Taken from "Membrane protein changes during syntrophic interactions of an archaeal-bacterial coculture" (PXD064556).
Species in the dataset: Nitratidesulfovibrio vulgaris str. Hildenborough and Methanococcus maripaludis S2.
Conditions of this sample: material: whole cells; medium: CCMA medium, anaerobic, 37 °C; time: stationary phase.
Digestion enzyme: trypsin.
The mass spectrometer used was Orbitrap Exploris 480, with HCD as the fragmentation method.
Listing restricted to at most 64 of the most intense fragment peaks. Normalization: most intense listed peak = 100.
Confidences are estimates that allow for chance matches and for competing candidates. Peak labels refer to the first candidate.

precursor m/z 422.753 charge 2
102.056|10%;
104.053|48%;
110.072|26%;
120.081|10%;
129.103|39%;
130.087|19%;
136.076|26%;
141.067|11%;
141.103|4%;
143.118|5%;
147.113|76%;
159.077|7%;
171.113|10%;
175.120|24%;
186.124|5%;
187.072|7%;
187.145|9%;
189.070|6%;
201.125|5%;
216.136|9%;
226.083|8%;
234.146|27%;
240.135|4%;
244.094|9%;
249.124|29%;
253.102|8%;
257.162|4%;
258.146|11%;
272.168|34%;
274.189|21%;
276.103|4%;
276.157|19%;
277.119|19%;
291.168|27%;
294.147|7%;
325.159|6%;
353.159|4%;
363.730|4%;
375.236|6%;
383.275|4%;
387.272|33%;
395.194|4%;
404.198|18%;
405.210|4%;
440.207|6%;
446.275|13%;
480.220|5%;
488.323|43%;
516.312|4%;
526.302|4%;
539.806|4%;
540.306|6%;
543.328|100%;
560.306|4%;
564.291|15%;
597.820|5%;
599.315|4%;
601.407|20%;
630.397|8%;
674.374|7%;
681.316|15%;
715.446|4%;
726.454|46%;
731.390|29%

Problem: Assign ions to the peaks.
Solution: 175.120 -> y1 +R, 274.189 -> y2 +V, 387.272 -> y3 +I, 488.323 -> y4 +T, 601.407 -> y5 +L, 715.446 -> y6 +N, 244.094 -> b2 +EN, 257.162 -> y2-NH3, 226.083 -> b2-H2O, 102.056 -> a1

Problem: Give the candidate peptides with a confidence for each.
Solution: {"ENLTIVR": 0.99}